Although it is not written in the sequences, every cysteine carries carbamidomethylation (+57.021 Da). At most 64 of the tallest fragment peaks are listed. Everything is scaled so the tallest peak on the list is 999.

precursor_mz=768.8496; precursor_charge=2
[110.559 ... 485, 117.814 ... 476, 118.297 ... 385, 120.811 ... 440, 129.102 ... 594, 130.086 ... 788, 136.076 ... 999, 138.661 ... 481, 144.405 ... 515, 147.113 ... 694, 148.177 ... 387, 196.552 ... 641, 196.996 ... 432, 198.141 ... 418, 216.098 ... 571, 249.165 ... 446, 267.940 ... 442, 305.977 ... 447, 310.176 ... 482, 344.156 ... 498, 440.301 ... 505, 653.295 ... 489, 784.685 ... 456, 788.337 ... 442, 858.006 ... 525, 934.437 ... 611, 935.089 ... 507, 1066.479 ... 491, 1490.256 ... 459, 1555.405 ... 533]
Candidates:
* TNQQMHDMVAAYK (90%)
Modified residues: none | Molecular formula: C64H101N19O21S2 | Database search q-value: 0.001 | From protein: Annexin (ANXA6, A0A671U3G9) | Location: 120-132 | Species: Sparus aurata
Peaks accounted for:
m/z 129.102: y_1-H2O+
m/z 130.086: y_1-NH3+
m/z 136.076: Imm-Y
m/z 147.113: y_1+
m/z 216.098: b_2+
m/z 310.176: y_2+
m/z 344.156: b_3+
m/z 934.437: y_8+

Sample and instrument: The sample comes from Sparus aurata. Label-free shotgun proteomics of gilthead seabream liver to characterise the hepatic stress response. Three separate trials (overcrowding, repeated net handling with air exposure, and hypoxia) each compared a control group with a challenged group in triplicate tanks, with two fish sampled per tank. For digestion, trypsin was used. Which instrument? Q Exactive.